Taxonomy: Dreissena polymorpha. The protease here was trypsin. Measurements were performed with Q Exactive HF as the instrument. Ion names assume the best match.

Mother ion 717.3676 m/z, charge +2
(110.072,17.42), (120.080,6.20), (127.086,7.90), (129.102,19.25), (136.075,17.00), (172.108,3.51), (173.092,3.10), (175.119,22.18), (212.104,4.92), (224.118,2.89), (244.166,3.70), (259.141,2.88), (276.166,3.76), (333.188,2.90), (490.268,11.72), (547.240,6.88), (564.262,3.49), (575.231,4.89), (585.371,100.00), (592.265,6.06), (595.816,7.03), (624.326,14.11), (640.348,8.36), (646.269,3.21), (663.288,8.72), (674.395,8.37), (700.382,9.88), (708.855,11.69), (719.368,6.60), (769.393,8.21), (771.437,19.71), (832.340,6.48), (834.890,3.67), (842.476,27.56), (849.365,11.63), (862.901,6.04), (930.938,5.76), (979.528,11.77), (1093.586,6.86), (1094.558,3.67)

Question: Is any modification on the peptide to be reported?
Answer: Negative.

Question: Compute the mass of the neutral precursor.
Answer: A neutral mass of 1432.721 Da follows from (m/z − 1.00728) × 2.

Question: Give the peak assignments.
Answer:
175.12,y(1)
276.17,y(2)
585.37,y(5)
771.44,y(7)
842.48,y(8)
979.53,y(9)
490.27,y(9)^2
1093.59,y(10)
595.82,y(11)^2
624.33,y(12)^2
592.27,b(5)
849.37,b(8)
259.14,y(2)-NH3
575.23,b(5)-NH3
646.27,b(6)-NH3
832.34,b(8)-NH3
708.86,prec-NH3^2
212.10,int PN
110.07,immonium H

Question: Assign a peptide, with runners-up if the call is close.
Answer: WGPNHAADPIVTR
How sure: 0.99

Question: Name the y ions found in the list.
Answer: y1, y2, y5, y7, y8, y9, y10, y11 and y12.

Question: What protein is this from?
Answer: Nudix hydrolase domain-containing protein (DPMN_008342, A0A9D4MZ36), residues 112 to 124.

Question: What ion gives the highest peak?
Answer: That's y(5) at m/z 585.371, in other words the last 5 residues (PIVTR), charge 1+.